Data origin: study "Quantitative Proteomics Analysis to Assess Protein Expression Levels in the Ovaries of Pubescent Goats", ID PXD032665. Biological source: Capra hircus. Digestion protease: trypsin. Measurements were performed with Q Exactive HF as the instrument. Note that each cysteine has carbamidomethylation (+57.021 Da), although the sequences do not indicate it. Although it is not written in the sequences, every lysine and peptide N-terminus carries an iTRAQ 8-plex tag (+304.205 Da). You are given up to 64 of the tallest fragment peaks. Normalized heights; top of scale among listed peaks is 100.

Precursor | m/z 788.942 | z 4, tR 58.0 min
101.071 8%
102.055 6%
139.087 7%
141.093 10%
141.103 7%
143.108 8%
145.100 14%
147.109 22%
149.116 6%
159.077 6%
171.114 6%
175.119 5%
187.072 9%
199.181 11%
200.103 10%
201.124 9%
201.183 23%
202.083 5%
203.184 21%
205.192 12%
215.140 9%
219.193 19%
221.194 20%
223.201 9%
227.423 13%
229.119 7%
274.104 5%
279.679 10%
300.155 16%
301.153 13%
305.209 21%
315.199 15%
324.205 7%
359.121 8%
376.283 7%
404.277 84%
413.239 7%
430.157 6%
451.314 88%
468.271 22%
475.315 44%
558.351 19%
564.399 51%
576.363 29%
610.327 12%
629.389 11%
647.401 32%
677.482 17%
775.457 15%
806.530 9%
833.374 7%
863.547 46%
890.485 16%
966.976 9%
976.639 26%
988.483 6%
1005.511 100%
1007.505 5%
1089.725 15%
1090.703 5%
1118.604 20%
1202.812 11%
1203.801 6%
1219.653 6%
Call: VATAQDDITGDGTTSNVLIIGELLK
Match confidence: firm, 99%
Other contenders: n/a
Formula: C123[13C]14H234N34[15N]2O47; Share of listed intensity explained: 71%; Cleavages seen: 17 of 24; Precursor neutral mass: 3151.739 Da
Peak assignments: 451.314 y1, 564.399 y2, 677.482 y3, 806.530 y4, 863.547 y5, 976.639 y6, 1089.725 y7, 1202.812 y8, 404.277 b1, 475.315 b2, 576.363 b3, 647.401 b4, 775.457 b5, 890.485 b6, 1005.511 b7, 1118.604 b8, 1219.653 b9, 558.351 b3-H2O, 629.389 b4-H2O, 988.483 b7-NH3, 376.283 a1, 159.077 TG internal, 171.114 IG internal, 187.072 GE internal, 200.103 AQ internal, 201.124 DI-CO internal, 202.083 SN internal, 215.140 IT internal, 229.119 DI internal, 274.104 TGD internal, 300.155 IGE internal, 359.121 QDD internal, 413.239 IIGE internal, 430.157 AQDD internal, 101.071 Q immonium, 102.055 E immonium, 305.209 cleaved tag